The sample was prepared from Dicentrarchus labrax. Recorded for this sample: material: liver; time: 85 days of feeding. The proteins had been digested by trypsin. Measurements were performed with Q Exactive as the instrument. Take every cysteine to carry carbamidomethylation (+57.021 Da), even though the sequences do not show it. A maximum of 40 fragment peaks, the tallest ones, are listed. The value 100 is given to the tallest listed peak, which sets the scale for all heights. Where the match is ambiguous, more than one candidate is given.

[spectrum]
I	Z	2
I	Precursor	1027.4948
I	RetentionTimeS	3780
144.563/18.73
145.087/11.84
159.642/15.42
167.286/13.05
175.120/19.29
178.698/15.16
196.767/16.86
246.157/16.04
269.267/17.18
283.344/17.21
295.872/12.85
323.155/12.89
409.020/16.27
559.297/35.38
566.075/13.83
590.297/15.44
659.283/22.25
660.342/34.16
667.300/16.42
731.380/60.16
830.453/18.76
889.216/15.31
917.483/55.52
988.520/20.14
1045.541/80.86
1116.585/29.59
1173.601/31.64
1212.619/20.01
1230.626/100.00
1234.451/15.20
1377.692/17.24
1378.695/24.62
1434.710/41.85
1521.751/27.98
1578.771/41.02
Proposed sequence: LSSGMGSGFGGAGASVATGGGAAAR
P(correct): 99%
Other contenders: none in contention
Mods: none; Molecular formula: C83H136N28O31S; Backbone bonds with an ion: 16 of 24; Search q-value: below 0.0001; Order not fixed by the main ion series: L1-M5, G19-A23
Peak assignments: 175.120 y1, 246.157 y2, 559.297 y7, 660.342 y8, 731.380 y9, 830.453 y10, 917.483 y11, 988.520 y12, 1045.541 y13, 1116.585 y14, 1173.601 y15, 1230.626 y16, 1377.692 y17, 1434.710 y18, 1521.751 y19, 1578.771 y20, 1212.619 y16-18, 659.283 b8-18, 1378.695 y17+i